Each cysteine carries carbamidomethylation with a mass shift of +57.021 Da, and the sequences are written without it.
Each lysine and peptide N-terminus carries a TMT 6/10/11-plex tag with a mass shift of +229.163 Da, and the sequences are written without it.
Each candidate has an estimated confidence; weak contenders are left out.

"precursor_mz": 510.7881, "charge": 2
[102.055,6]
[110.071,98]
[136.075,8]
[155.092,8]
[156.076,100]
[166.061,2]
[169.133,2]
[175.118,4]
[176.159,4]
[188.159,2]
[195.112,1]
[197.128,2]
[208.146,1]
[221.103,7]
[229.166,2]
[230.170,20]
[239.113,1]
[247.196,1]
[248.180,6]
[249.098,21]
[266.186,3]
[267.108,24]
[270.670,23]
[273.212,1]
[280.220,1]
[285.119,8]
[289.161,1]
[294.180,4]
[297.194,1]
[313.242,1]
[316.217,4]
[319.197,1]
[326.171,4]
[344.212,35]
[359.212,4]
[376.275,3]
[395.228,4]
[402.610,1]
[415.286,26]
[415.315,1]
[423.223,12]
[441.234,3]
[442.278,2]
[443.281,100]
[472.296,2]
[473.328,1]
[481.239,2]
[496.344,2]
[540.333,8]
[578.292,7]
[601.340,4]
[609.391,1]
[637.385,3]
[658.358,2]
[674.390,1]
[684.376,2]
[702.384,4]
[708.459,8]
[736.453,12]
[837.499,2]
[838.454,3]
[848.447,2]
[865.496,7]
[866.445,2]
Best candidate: NVPPVEH
Chance of being right: 98%
PTMs: only the fixed ones
Chemical formula: C43[13C]4H74N11[15N]O13
Precursor mass error: +1.3 ppm
Explained intensity: 78%
Backbone bonds with an ion: 6 of 6
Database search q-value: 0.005
Protein match: SCP domain-containing protein (NEMVEDRAFT_v1g79411, A7RF72)
Residues: 151-157
Organism: Nematostella vectensis
Specificity: one end was not made by the enzyme
Marked peaks:
immonium E 102.055
immonium H 110.071
y1 156.076
VP-CO internal 169.133
PP internal 195.112
VP internal 197.128
intact tag 230.170
y2-H2O 267.108
y2 285.119
VPP internal 294.180
a1 316.217
PVE internal 326.171
b1 344.212
a2 415.286
PPVE internal 423.223
b2 443.281
y4 481.239
b3 540.333
y5 578.292
a4 609.391
b4 637.385
a5 708.459
b5 736.453
a6 837.499
b6 865.496

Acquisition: The sample was sourced from Nematostella vectensis. The protease here was trypsin. Instrument | Q Exactive.